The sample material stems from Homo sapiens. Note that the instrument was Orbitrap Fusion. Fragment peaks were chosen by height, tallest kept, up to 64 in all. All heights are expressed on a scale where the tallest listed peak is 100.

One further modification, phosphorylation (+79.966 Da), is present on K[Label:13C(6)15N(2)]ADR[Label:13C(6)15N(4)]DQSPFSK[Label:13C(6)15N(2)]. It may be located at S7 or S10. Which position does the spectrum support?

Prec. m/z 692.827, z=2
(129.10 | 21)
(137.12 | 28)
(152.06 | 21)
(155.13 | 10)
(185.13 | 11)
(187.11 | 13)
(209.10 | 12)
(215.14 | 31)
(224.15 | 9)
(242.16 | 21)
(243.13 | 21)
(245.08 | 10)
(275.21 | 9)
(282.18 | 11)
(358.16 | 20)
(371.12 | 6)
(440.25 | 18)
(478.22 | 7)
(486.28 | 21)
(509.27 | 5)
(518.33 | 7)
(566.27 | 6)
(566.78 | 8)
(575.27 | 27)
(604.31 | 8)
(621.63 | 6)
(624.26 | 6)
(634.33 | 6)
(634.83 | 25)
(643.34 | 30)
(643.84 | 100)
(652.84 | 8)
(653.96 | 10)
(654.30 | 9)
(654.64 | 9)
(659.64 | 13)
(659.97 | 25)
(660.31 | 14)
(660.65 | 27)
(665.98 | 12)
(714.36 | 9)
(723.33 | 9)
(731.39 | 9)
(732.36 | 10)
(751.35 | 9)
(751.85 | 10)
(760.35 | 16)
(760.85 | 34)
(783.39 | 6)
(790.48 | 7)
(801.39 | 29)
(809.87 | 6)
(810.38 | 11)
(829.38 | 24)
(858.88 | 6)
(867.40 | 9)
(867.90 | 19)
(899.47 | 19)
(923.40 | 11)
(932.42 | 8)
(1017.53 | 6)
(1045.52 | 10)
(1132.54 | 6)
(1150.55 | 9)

The observation of y2 at 242.16 and y4 at 486.28 is consistent with S7 and inconsistent with S10. Modified at S7: K[Label:13C(6)15N(2)]ADR[Label:13C(6)15N(4)]DQS[Phospho]PFSK[Label:13C(6)15N(2)].

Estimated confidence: near certain
Labelled peaks: y1 155.13, y2 242.16, y4 486.28, b5 604.31, y1-H2O 137.12, y2-H2O 224.15, y10-H3PO4 1150.55, b6-H2O 714.36, b7-H3PO4 801.39, b9-H3PO4 1045.52, b10-H3PO4 1132.54, b10-H3PO4^2 566.78, parent-H3PO4^2 643.84